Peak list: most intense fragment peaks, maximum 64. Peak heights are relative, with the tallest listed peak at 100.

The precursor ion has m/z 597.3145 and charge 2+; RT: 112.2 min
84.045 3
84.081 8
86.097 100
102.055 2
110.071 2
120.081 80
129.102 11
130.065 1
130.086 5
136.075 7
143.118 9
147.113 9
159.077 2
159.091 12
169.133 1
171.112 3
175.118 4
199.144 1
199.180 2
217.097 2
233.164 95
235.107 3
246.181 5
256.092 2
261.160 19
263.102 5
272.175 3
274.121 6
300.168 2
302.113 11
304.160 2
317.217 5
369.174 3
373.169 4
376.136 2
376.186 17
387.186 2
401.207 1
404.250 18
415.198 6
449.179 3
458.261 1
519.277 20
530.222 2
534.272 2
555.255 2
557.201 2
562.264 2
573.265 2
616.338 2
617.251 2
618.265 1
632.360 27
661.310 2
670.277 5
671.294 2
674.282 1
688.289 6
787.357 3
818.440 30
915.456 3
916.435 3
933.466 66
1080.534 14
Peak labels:
m/z 86.097: imm L/I
m/z 233.164: a2+
m/z 120.081: imm F
m/z 933.466: y8+
m/z 818.440: y7+
m/z 632.360: y6+
m/z 519.277: y5+
m/z 261.160: b2+
m/z 404.250: y4+
m/z 376.186: b3+
m/z 1080.534: y9+
m/z 159.091: imm W
m/z 302.113: internal DW
m/z 129.102: y1-H2O+
m/z 147.113: y1+
m/z 143.118: internal AV-CO
m/z 84.081: imm K-NH3
m/z 415.198: internal DWI
m/z 130.086: y1-NH3+
m/z 246.181: y2+
m/z 263.102: internal FD
m/z 317.217: y3+
m/z 373.169: internal DSAV
m/z 235.107: internal FD-CO
m/z 915.456: y8-H2O+
m/z 916.435: y8-NH3+
m/z 449.179: internal FDW
m/z 171.112: internal AV
m/z 272.175: internal WI-CO
m/z 534.272: a4+
m/z 387.186: internal IDSA
m/z 300.168: internal WI
m/z 159.077: internal SA
m/z 530.222: internal DWID
m/z 562.264: b4+
m/z 401.207: y7-NH3++
What it could be:
* LFDWIDSAVK - 99%
Elemental formula: C57H84N12O16 | Monoisotopic mass: 1192.6128 Da | Precursor error: +1.4 ppm | Matched intensity: 89% | Bond coverage: 9 of 9 | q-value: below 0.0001 | Protein: DUF4097 domain-containing protein (BATR1942_15440, A0ABM5M1I2) | Taxon: Bacillus atrophaeus | Precursor neutral mass: 1192.614 Da | Order taken from the database: none

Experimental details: The sample originates from Bacillus atrophaeus ATCC 9372. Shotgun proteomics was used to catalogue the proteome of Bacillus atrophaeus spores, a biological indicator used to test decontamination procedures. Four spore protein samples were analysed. For digestion, trypsin was used. These spectra were measured on Q Exactive HF.